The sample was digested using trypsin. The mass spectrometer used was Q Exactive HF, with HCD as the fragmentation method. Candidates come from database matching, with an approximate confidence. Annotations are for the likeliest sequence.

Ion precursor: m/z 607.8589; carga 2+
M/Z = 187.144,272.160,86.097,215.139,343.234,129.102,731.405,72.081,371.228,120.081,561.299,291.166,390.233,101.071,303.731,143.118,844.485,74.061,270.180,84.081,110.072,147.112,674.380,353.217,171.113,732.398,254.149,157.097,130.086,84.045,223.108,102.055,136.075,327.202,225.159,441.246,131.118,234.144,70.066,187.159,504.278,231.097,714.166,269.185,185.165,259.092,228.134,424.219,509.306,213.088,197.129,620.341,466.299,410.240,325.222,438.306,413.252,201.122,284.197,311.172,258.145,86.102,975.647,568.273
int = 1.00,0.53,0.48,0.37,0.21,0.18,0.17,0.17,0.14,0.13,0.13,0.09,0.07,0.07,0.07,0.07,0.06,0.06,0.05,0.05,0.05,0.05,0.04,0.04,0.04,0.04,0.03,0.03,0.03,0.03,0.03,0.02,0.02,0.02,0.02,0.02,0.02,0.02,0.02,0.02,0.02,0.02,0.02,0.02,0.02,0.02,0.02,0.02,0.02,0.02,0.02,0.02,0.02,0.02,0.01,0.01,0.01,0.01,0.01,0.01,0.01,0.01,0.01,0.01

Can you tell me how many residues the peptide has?
It has 13 residues.

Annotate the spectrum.
y1 at 147.112, y2 at 234.144, y3 at 291.166, y4 at 390.233, y5 at 504.278, y6 at 561.299, y7 at 674.380, y8 at 731.405, y9 at 844.485, b2 at 215.139, b3 at 272.160, b4 at 371.228, y1-H2O at 129.102, y1-NH3 at 130.086, b2-H2O at 197.129, b3-H2O at 254.149, b4-H2O at 353.217, b5-H2O at 466.299, a1 at 74.061, a2 at 187.144, a4 at 343.234, internal LG-CO at 143.118, internal GV at 157.097, internal LG at 171.113, internal GLG at 228.134, internal LGV at 270.180, internal IGL at 284.197, internal GVIG at 327.202, Imm-V at 72.081, Imm-K-NH3 at 84.081, Imm-L/I at 86.097

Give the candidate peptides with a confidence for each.
TLGVIGLGNVGSK (confidence 99%)

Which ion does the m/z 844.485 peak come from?
The peak at m/z 844.485 is y9: the last 9 residues (IGLGNVGSK), charge 1+.